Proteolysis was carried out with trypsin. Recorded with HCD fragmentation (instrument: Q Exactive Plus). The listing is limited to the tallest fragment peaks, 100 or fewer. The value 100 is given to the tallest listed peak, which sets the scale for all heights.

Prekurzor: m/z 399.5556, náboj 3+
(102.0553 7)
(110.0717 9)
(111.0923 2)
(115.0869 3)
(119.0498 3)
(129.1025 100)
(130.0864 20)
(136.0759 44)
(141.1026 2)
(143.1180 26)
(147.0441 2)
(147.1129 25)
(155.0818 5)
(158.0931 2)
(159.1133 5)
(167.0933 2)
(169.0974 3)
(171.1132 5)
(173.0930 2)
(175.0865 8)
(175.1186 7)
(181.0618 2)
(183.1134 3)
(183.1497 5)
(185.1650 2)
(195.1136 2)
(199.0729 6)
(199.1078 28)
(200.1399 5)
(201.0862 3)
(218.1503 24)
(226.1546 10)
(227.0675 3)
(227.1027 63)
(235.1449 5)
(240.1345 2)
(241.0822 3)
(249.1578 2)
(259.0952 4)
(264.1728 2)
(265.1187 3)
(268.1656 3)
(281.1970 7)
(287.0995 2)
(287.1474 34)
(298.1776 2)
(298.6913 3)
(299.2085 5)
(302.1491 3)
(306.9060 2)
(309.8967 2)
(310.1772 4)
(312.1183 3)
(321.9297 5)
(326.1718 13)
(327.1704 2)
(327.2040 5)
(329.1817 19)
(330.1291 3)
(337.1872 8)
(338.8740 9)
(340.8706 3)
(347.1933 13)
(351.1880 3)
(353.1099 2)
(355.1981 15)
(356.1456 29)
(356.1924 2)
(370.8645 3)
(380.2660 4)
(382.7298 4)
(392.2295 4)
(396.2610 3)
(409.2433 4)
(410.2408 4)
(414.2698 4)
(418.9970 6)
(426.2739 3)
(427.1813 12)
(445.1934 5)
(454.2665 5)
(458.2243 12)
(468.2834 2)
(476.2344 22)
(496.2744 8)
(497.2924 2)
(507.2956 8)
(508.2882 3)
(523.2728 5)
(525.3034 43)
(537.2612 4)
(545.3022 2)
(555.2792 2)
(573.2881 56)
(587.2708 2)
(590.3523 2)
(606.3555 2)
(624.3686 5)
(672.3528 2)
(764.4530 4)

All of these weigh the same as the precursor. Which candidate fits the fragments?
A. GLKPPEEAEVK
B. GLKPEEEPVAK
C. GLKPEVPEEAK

C fits best. b and y ions matched in the spectrum: 5 for A, 9 for B and 12 for C.

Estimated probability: 99%
Peak assignments: y1 +K = 147.1129; y2 +A = 218.1503; y3 +E = 347.1933; y4 +E = 476.2344; y5 +P = 573.2881; y5++ = 287.1474; y6 +V = 672.3528; b2 +GL = 171.1132; b3 +K = 299.2085; b4 +P = 396.2610; b5 +E = 525.3034; b6 +V = 624.3686; y1-H2O = 129.1025; y1-NH3 = 130.0864; y2-H2O = 200.1399; y3-H2O = 329.1817; y4-H2O = 458.2243; y5-H2O = 555.2792; b3-H2O = 281.1970; b3-H2O++ = 141.1026; b5-H2O = 507.2956; b6-H2O = 606.3555; a2 = 143.1180; internal-EEA-H2O = 312.1183; internal-PEV = 326.1718; internal-EEA = 330.1291; internal-KPE-H2O = 337.1872; internal-KPE = 355.1981; internal-PEE = 356.1456; internal-PEEA = 427.1813; internal-KPEV = 454.2665; internal-LKPE = 468.2834; imm. E = 102.0553